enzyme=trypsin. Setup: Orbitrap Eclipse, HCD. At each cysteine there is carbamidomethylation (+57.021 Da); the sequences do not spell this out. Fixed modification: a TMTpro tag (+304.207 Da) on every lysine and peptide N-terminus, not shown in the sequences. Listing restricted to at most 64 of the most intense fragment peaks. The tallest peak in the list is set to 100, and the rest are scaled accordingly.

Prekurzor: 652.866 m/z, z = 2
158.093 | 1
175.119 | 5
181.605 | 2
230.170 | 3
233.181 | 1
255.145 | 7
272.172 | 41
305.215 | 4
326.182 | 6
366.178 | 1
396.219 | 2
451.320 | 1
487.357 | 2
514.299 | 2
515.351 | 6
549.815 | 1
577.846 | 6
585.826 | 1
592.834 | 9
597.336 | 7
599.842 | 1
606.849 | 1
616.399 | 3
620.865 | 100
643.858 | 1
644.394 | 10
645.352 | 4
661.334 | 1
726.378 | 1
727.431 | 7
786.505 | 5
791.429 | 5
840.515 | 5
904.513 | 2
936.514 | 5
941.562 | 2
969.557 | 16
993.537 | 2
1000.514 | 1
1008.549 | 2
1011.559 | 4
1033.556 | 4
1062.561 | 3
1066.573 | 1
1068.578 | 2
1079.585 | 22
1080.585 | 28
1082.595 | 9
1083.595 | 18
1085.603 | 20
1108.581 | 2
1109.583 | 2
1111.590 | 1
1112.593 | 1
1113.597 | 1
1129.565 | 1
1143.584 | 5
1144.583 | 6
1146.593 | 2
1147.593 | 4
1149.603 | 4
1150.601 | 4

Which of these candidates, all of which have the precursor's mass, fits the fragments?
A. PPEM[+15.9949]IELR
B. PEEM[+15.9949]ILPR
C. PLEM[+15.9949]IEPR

(C)
Matched ions (b and y): 1 for A, 3 for B and 9 for C.

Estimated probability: 0.99
Labelled peaks: {"y1": 175.119, "y2": 272.172, "y4": 514.299, "y5": 661.334, "b2": 515.351, "b3": 644.394, "b4": 791.429, "b5": 904.513, "b6": 1033.556, "y1-NH3": 158.093, "y2-NH3": 255.145, "y5-CH4SO": 597.336, "y6-CH4SO": 726.378, "b4-CH4SO": 727.431, "b5-CH4SO": 840.515, "b6-CH4SO": 969.557, "b7-H2O": 1112.593, "a2": 487.357, "a3": 616.399, "precursor-CH4SO++": 620.865, "precursor-H2O++": 643.858, "whole tag": 305.215, "b7-H2O M+1": 1113.597}